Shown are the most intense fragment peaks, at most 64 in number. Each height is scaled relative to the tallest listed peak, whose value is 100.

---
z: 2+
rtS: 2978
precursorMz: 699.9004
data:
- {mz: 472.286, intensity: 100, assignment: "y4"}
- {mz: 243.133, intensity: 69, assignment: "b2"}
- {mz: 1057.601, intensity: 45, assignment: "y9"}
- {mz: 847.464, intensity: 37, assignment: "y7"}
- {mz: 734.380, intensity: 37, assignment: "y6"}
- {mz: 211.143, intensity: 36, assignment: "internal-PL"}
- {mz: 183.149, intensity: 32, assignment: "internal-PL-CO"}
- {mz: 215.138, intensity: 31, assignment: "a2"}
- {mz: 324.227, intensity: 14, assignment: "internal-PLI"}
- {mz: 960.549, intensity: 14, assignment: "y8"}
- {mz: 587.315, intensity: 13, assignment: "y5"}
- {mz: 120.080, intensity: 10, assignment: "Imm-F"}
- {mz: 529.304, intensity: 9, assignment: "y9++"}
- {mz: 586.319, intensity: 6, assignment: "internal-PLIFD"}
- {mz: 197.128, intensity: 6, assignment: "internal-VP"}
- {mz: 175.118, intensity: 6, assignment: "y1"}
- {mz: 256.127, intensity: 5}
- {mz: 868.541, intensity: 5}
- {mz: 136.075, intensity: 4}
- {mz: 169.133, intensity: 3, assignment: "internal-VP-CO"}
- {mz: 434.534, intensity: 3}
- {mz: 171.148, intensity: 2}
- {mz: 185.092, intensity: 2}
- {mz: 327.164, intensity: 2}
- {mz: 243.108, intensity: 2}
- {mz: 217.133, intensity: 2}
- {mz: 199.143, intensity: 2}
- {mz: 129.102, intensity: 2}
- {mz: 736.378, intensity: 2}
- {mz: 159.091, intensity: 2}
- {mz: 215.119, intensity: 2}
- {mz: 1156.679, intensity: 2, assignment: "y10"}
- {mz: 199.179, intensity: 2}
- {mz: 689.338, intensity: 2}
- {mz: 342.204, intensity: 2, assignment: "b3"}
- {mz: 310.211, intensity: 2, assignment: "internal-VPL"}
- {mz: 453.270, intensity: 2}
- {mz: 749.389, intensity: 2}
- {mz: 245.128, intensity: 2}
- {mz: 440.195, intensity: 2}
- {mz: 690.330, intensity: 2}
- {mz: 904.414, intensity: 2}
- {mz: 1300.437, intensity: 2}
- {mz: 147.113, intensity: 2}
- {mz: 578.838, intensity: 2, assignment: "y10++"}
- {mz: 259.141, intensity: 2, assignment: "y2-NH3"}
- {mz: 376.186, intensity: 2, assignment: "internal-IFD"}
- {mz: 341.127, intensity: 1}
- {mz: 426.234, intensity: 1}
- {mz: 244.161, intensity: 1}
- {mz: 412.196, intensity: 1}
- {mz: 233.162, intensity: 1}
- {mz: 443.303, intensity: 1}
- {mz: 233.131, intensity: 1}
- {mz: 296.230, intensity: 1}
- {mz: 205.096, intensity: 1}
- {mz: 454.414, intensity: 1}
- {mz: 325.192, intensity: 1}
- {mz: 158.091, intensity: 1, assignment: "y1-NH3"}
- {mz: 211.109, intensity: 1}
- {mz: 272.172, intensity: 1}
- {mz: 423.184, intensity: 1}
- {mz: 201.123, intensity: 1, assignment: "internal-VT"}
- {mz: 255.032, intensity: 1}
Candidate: IEVPLIFDPVTR
Posterior probability: 99%
PTMs: none
Chemical formula: C66H107N15O18
From protein: Interleukin-1 receptor type 2 (IL1R2, P27930)
Species: Homo sapiens
Order not shown by the fragments: I1-E2, P9-T11

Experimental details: Organism: Homo sapiens. Precursor fragmentation: HCD.